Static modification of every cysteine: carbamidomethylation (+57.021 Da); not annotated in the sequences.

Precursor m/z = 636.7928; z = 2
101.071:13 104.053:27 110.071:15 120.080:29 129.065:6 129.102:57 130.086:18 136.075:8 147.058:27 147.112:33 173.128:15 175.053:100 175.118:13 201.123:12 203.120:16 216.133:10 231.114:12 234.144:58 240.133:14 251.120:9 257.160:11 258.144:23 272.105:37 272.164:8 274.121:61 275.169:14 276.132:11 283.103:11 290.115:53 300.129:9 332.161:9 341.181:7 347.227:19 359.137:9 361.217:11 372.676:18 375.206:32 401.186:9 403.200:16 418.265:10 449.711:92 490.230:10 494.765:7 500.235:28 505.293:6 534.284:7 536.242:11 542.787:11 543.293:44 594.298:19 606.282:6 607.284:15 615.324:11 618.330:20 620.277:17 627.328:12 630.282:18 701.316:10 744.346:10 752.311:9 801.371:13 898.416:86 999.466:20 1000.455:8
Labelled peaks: 101.07 = Q immonium | 104.05 = M immonium | 110.07 = H immonium | 129.10 = y1-H2O | 130.09 = y1-NH3 | 147.06 = a1 | 147.11 = y1 | 173.13 = internal-VT-CO | 175.05 = b1 | 201.12 = internal-VT | 257.16 = y2-H2O | 258.14 = y2-NH3 | 274.12 = b2 | 275.17 = y2 | 372.68 = y6^2 | 401.19 = y7^2 | 449.71 = y8^2 | 500.24 = y9^2 | 536.24 = y4 | 607.28 = y5 | 744.35 = y6 | 801.37 = y7 | 898.42 = y8 | 999.47 = y9
Likeliest peptide: [+43.0058]-MVTPGHACTQK, confident, 99%
Mods: carbamylation on the N-terminus
Calculated monoisotopic mass: 1271.5751 Da
Precursor mass error: -3.2 ppm
Intensity explained: 54%
Bonds covered: 9 of 10
Source protein: Fructose-bisphosphate aldolase A (ALDOA, P04075)
Precursor neutral mass: 1271.571 Da
Order taken from the database: C8-T9

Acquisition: Taxon: Homo sapiens. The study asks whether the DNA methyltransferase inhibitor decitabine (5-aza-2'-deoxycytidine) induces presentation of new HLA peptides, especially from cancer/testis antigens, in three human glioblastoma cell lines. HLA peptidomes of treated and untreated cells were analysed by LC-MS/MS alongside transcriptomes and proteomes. Recorded for this sample: material: glioblastoma cell line cells. Fragmentation mode: HCD.